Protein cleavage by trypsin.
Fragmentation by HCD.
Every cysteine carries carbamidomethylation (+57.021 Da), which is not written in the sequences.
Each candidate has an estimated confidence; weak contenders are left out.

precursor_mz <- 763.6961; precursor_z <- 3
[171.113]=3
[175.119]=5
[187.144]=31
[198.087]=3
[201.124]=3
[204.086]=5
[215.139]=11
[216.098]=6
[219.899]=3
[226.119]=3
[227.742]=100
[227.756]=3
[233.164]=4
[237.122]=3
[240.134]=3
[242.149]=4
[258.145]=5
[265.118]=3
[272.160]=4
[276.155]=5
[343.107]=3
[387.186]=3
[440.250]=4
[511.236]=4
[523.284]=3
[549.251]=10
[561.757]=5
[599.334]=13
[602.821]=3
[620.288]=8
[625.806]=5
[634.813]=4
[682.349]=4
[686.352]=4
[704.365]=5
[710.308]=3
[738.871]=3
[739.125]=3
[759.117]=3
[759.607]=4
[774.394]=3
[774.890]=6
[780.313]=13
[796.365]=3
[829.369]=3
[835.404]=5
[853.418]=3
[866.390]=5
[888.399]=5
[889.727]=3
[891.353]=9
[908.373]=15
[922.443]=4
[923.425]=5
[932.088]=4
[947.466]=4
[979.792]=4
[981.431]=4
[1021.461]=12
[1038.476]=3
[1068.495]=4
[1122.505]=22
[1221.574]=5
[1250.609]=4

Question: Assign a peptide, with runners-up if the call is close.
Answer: TLGSVTYMSQVTIQCAGSEEK
Probability correct: 99%

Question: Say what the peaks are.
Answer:
171.113: internal LG
187.144: a2
198.087: internal SQ-H2O
201.124: internal VT
215.139: b2
216.098: internal SQ
237.122: internal TY-CO
242.149: internal IQ
258.145: y2-H2O
265.118: internal TY
272.160: b3
276.155: y2
387.186: y3-H2O
440.250: b5-H2O
511.236: y9^2
549.251: y5
561.757: y10^2
620.288: y6
704.365: b7-H2O
780.313: y7
835.404: b8-H2O
853.418: b8
891.353: y8-NH3
908.373: y8
1021.461: y9
1068.495: b10
1122.505: y10
1221.574: y11
1250.609: b12-H2O

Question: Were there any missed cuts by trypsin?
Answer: None.

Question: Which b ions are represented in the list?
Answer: b2, b3, b8 and b10.